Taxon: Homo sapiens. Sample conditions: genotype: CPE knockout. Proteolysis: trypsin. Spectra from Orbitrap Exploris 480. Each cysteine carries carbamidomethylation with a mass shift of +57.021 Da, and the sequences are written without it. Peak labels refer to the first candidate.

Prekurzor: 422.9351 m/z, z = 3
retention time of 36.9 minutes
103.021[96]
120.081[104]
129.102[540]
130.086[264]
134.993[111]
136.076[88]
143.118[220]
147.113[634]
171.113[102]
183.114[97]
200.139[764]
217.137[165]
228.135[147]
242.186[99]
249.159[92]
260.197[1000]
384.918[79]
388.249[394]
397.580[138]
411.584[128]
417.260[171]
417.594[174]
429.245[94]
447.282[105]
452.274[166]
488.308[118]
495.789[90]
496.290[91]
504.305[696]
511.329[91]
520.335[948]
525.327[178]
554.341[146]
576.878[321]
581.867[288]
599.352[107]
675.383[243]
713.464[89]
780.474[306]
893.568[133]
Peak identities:
m/z 147.113: y1 +K
m/z 260.197: y2 +L
m/z 488.308: y4 +LD
m/z 520.335: y9(2+)
m/z 576.878: y10(2+) +L
m/z 384.918: y10(3+)
m/z 228.135: b2 +NL
m/z 554.341: b5 +ARV
m/z 504.305: b9(2+)
m/z 129.102: y1-H2O
m/z 130.086: y1-NH3
m/z 242.186: y2-H2O
m/z 511.329: y9-H2O(2+)
m/z 495.789: b9-NH3(2+)
m/z 200.139: a2
m/z 417.260: parent-NH3(3+)
m/z 417.594: parent-NH3(3+) iso1
m/z 496.290: b9-NH3(2+) iso1
Best match: NLARVPKLDLK
P(correct): 0.99
Competing matches: -
Calculated monoisotopic mass: 1265.7820 Da; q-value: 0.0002; Protein: Secretogranin-1 (CHGB, P05060); Position in protein: 588-598; Protein's organism: Homo sapiens; Observed mass: 1265.783 Da; Residues whose order the peaks leave open: A3-V5, P6-K7, L8-D9